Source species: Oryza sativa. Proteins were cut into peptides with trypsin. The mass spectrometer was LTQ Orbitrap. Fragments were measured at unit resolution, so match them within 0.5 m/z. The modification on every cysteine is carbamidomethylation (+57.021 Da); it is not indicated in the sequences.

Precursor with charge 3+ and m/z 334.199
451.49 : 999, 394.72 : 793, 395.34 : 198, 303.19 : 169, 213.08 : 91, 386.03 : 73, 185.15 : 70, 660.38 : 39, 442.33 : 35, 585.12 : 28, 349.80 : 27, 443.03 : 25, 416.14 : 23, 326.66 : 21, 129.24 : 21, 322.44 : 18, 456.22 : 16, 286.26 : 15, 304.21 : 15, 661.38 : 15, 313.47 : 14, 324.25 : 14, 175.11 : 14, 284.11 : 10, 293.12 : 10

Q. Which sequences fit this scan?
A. VLKDELQR
Confidence: near certain

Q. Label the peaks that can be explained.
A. 185.15 a(2), 213.08 b(2), 303.19 y(2), 349.80 b(6)(2+), 394.72 y(6)(2+), 416.14 y(3), 442.33 y(7)-H2O(2+), 451.49 y(7)(2+), 456.22 b(4), 585.12 b(5), 660.38 y(5), 661.38 y(5) M+1

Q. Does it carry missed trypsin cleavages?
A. Cleavage was missed after K3, for a total of 1.

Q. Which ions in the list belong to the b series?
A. b2, b4, b5 and b6.

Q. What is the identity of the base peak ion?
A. At m/z 451.49: y(7)(2+), corresponding to the last 7 residues (LKDELQR), charge 2+.

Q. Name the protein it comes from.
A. 26S proteasome regulatory subunit 6A homolog (TBP1, P46465), residues 43 to 50 (not unique: other genes encoding it, 3).